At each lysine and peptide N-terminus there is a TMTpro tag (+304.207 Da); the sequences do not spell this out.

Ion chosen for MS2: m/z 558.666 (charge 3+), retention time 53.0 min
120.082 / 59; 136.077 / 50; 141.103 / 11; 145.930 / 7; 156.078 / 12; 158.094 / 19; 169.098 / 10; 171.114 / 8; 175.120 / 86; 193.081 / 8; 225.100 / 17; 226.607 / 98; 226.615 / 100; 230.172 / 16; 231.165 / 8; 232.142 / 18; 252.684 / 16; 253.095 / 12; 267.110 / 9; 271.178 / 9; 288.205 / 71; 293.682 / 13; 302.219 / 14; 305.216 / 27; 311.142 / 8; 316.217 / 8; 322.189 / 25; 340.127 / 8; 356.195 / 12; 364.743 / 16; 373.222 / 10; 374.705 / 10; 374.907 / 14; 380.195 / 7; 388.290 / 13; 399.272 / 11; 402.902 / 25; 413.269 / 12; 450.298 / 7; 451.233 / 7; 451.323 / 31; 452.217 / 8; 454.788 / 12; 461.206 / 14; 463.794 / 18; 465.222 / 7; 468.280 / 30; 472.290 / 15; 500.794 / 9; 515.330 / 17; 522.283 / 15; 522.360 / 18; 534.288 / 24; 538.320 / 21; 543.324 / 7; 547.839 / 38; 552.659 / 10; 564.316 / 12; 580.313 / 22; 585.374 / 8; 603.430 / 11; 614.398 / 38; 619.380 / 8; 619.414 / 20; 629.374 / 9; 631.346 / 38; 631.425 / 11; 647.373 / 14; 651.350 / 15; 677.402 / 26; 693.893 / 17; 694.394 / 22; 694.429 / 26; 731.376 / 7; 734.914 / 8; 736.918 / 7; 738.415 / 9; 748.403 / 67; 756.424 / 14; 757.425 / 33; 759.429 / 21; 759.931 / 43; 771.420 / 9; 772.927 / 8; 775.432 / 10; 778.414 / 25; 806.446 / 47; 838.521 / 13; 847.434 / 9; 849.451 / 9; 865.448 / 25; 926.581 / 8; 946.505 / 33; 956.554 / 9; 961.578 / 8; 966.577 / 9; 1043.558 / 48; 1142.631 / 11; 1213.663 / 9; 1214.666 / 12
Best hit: RAVPPTPAYELR (confidence 0.99)
PTMs: only the fixed ones; Formula: C70[13C]7H125N19[15N]2O20; Bonds covered: 11 of 11; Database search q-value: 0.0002; From protein: Malonyl-CoA decarboxylase, mitochondrial (Mlycd, Q99J39); Species: Mus musculus; Neutral mass: 1672.976 Da
Peaks accounted for: Imm-Y 136.077, y_1-NH3 158.094, y_1 175.120, b_1++ 231.165, y_2-NH3 271.178, y_2 288.205, intact tag 305.216, b_3++ 316.217, b_4++ 364.743, y_6++ 374.705, b_5++ 413.269, b_6-H2O++ 454.788, internal PAYE 461.206, b_6++ 463.794, b_2-NH3 515.330, y_9++ 522.283, b_8++ 547.839, p-H2O+++ 552.659, y_4 580.313, a_3 603.430, b_3-NH3 614.398, b_9++ 629.374, b_3 631.425, y_5 651.350, b_10++ 693.893, b_10++ isotope 694.394, y_6-NH3 731.376, y_6 748.403, y_7 849.451, b_6 926.581, y_8 946.505, y_9 1043.558, y_10 1142.631, y_11 1213.663, y_11 isotope 1214.666

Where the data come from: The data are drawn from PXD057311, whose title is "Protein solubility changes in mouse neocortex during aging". Sample source (organism): Mus musculus. Experimental condition: run type: fraction series; material: neocortex; fraction: basic pH fraction 64. For digestion, trypsin was used. Acquisition details: instrument Orbitrap Exploris 480, fragmentation HCD.